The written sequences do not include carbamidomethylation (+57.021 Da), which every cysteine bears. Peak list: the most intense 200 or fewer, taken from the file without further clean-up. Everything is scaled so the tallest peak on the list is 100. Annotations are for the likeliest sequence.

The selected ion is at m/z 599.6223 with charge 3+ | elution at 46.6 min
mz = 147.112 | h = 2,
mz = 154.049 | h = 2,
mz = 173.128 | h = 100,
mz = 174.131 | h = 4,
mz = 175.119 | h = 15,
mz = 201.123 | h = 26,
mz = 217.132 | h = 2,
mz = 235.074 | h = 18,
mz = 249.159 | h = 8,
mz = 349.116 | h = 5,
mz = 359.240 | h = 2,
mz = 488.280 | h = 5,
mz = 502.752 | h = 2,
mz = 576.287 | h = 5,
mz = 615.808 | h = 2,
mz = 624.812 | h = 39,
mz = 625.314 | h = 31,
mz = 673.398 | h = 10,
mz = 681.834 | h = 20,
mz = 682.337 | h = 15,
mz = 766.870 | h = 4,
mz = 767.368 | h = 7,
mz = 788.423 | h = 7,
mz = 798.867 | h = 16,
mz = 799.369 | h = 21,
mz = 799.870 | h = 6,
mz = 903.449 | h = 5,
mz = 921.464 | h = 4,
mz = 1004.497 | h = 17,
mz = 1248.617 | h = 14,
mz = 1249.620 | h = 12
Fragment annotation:
a2: 173.128
a2 M+1: 174.131
y1: 175.119
b2: 201.123
int. SM[+15.9949]: 235.074
int. SM[+15.9949]N: 349.116
y3: 359.240
y4: 488.280
y9²⁺: 502.752
y10²⁺: 576.287
y11-H2O²⁺: 615.808
y11²⁺: 624.812
y11²⁺ M+1: 625.314
y6: 673.398
y12²⁺: 681.834
y12²⁺ M+1: 682.337
y14-CH4SO²⁺: 766.870
y14-CH4SO²⁺ M+1: 767.368
y7: 788.423
y14²⁺: 798.867
y14²⁺ M+1: 799.369
y14²⁺ M+2: 799.870
y8: 903.449
y9: 1004.497
y11: 1248.617
y11 M+1: 1249.620
Possible identities:
1) SISM[+15.9949]NPFTDDGKEALR 0.99
Calculated mass: 1795.8411 Da; Mass error: +2.2 ppm; Matched intensity: 96%; Bond coverage: 11 of 15; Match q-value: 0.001; Observed mass: 1795.845 Da; Order taken from the database: S1-I2, S3-M4, G11-K12, A14-L15

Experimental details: The proteins underwent trypsin digestion. Recorded on Q Exactive HF.